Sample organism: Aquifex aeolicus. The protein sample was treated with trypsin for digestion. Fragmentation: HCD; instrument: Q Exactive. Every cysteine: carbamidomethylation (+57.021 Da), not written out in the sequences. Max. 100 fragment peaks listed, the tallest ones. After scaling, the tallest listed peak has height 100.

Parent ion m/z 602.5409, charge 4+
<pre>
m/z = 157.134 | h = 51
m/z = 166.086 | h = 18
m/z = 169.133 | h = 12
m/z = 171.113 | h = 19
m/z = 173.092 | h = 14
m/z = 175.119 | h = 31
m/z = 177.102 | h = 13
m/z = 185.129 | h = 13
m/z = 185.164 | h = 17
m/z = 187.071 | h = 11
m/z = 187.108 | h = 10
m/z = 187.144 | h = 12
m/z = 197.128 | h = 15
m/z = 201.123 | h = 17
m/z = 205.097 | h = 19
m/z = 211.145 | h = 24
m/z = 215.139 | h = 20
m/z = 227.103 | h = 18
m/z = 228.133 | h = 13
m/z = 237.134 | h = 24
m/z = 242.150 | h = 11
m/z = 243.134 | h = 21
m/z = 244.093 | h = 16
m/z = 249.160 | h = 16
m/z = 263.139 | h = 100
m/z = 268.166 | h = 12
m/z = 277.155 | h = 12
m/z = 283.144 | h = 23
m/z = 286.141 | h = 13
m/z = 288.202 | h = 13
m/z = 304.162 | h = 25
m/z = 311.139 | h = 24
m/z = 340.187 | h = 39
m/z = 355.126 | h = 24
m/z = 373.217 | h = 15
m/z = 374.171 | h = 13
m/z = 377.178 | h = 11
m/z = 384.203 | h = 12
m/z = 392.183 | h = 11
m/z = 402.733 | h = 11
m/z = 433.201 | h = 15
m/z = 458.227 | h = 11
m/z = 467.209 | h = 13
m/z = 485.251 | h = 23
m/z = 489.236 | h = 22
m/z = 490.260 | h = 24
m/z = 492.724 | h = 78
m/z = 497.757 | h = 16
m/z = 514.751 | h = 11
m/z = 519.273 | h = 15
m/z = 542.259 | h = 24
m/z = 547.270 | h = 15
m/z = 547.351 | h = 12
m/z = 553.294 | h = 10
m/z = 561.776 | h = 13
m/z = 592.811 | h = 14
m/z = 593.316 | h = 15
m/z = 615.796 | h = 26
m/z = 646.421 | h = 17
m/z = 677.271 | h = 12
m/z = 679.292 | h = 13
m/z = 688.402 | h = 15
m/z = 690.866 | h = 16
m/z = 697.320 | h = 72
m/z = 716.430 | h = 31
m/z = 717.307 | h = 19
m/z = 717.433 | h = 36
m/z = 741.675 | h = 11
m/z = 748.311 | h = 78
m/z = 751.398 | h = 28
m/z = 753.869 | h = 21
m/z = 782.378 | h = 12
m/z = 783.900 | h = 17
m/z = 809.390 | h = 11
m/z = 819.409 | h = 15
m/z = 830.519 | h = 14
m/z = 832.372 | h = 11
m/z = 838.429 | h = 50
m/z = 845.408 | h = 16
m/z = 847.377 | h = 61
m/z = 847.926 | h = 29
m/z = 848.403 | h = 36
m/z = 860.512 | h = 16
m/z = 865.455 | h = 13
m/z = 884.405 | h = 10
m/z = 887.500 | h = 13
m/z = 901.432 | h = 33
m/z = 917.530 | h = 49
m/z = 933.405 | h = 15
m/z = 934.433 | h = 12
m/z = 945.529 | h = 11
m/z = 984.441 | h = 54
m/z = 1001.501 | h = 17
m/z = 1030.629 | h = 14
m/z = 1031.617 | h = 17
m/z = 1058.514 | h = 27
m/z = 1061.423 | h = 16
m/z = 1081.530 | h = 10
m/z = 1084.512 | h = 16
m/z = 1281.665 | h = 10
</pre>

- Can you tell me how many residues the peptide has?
  20 residues long.

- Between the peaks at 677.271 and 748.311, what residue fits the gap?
  The separation is 71.040, consistent with alanine (A) at residue mass 71.037.

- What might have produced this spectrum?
  ALKEESNEIYFVHVAEDEER [99%]

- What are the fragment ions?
  175.119 = y1; 304.162 = y2; 433.201 = y3; 677.271 = y5; 748.311 = y6; 847.377 = y7; 984.441 = y8; 492.724 = y8^2+; 542.259 = y9^2+; 615.796 = y10^2+; 697.320 = y11^2+; 753.869 = y12^2+; 741.675 = y18^3+; 185.129 = b2; 901.432 = b8; 809.390 = y13-18^2+; 553.294 = b5-18; 277.155 = b5-18^2+; 884.405 = b8-17; 157.134 = a2; 384.203 = internal FVH; 547.270 = internal YFVH

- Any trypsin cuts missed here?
  n = 1; after K3.

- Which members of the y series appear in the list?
  y1, y2, y3, y5, y6, y7, y8, y9, y10, y11, y12 and y18.